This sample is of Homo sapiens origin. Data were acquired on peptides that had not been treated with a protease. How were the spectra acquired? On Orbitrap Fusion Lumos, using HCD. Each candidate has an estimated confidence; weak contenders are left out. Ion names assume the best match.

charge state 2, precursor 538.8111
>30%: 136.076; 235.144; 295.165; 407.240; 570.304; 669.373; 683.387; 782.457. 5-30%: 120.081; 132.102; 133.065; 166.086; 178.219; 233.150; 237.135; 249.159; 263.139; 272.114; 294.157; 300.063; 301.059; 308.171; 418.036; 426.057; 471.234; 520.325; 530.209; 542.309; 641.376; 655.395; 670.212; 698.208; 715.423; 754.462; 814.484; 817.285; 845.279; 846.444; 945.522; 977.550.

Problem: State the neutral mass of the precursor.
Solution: 1075.608 Da; that is (m/z − 1.00728) times 2.

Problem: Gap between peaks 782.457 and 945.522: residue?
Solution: Observed 163.065, residue mass 163.063, matched to tyrosine (Y).

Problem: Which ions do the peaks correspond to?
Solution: 132.102 is y1 | 136.076 is imm(Y) | 235.144 is a2 | 237.135 is internal-HV | 263.139 is b2 | 294.157 is internal-GHV | 295.165 is y2 | 308.171 is internal-LGH | 407.240 is internal-LGHV | 471.234 is internal-YLGH | 542.309 is a5 | 570.304 is b5 | 641.376 is a6 | 669.373 is b6 | 754.462 is a7 | 782.457 is b7 | 814.484 is y7 | 945.522 is b8 | 977.550 is y8

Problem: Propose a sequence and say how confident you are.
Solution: VYLGHVIYL 99%

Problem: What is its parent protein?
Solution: Gap junction alpha-4 protein (GJA4, P35212), residues 91 to 99.

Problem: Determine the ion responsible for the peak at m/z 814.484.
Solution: m/z 814.484 is identified as y7, representing the last 7 residues (LGHVIYL), charge 1+.

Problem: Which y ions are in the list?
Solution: y1, y2, y7 and y8.

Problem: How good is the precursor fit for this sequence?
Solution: +1.0 ppm, based on a calculated m/z of 538.8106.